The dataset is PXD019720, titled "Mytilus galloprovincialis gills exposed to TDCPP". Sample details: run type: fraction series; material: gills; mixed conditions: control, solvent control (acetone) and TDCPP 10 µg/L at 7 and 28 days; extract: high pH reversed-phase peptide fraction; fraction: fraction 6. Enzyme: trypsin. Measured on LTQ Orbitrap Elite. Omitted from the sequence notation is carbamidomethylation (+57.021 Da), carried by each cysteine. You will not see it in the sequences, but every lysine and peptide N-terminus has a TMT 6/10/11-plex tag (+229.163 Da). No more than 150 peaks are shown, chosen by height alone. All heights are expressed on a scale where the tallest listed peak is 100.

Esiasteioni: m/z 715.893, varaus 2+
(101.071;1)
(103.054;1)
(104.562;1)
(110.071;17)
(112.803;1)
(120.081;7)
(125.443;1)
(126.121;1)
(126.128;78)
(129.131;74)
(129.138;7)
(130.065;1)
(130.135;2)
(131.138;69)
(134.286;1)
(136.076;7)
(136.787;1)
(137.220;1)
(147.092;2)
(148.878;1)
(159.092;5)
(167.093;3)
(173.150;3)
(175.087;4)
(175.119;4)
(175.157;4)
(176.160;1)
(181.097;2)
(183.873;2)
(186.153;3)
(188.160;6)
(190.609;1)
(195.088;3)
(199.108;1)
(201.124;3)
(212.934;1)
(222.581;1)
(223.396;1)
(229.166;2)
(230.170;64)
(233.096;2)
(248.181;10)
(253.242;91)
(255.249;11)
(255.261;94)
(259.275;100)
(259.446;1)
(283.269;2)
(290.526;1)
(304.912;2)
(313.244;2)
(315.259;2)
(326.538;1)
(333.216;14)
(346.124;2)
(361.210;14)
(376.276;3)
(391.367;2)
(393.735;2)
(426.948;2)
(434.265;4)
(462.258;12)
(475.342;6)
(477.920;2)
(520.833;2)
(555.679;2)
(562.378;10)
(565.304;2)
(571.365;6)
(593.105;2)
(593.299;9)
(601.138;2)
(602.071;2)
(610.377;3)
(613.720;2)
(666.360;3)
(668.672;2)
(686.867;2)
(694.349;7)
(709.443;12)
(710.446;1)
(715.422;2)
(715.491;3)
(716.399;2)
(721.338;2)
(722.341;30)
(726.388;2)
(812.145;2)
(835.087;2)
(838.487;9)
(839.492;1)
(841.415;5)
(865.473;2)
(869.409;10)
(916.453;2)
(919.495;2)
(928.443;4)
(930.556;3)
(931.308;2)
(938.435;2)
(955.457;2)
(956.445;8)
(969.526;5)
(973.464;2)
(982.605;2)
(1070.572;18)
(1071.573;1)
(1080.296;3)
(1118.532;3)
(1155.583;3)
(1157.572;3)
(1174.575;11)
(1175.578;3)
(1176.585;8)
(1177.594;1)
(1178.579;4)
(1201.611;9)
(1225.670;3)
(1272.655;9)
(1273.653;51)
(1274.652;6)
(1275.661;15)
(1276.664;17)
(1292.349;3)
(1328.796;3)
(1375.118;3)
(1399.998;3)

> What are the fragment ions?
mz,ion
475.342,y2 +KV
562.378,y3 +S
709.443,y4 +F
838.487,y5 +E
969.526,y6 +M
1070.572,y7 +T
361.210,b1 +M
462.258,b2 +T
593.299,b3 +M
722.341,b4 +E
869.409,b5 +F
956.445,b6 +S
938.435,b6-H2O
333.216,a1
434.265,a2
565.304,a3
694.349,a4
841.415,a5
928.443,a6
120.081,Imm-F
230.170,tag ion
126.121,reporter ion
126.128,reporter ion
129.131,reporter ion
129.138,reporter ion
130.135,reporter ion
131.138,reporter ion
710.446,y4 iso1
839.492,y5 iso1
1071.573,y7 iso1

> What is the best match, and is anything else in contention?
MTMEFSKV
Probability correct: 99%

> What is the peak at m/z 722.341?
m/z 722.341 = b4; the first 4 residues (MTME), charge 1+.

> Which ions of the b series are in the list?
b1, b2, b3, b4, b5 and b6.

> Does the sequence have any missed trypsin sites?
Cleavage did not occur after K7; the total is 1.